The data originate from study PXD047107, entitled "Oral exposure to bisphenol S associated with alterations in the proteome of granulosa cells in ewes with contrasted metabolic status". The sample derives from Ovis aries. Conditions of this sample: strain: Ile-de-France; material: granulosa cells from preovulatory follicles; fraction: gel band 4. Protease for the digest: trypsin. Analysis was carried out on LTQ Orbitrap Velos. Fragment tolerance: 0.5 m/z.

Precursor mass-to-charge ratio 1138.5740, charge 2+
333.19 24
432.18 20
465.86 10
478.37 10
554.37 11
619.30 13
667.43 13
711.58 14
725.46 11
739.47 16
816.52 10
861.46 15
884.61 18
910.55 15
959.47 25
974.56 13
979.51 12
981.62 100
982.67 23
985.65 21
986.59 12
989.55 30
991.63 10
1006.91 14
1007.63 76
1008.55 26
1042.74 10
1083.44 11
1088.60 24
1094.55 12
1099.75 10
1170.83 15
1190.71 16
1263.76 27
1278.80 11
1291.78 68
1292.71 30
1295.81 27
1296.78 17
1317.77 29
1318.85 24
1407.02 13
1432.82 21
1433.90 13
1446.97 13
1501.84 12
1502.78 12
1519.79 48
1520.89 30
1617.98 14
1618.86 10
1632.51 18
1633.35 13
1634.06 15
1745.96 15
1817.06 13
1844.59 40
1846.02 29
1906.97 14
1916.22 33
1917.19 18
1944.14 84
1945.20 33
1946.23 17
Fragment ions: -
Peptide: not identified